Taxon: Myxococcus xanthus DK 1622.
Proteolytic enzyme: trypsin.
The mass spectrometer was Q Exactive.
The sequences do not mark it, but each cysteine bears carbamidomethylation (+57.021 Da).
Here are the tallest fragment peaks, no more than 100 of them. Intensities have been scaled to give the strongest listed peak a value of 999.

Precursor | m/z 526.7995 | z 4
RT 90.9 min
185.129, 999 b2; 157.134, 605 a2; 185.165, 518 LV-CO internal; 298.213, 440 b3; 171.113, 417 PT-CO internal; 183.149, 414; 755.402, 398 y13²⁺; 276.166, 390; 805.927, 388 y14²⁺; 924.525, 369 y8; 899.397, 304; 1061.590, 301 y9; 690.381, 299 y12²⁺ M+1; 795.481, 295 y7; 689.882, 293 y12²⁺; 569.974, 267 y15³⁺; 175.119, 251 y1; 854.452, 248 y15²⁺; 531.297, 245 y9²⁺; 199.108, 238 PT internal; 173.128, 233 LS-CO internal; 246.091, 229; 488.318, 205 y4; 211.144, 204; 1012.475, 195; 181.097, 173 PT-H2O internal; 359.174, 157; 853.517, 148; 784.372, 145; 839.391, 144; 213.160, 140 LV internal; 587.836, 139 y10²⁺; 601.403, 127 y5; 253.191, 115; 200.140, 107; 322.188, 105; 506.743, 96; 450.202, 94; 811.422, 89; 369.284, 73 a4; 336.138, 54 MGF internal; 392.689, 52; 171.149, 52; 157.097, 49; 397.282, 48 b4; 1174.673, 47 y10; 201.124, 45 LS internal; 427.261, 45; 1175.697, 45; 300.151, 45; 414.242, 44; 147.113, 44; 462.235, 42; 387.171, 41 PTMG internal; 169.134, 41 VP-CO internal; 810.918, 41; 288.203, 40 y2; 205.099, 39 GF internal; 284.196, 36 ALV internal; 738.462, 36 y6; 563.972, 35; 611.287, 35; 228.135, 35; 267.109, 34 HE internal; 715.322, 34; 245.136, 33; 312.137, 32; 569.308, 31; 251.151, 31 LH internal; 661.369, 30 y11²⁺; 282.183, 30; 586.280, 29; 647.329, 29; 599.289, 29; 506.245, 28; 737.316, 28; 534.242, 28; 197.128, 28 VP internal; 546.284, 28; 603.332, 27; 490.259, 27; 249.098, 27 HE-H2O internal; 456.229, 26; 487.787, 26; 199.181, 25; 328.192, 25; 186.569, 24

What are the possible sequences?
LALVPTMGFLHEGHLSLIR [99%]

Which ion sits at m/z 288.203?
m/z: 288.203 | Ion: y2 | Description: the last 2 residues (IR), charge 1+

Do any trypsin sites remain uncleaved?
Missed sites: 0.

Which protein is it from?
Pantothenate synthetase (panC, Q1DAN8), residues 26 to 44.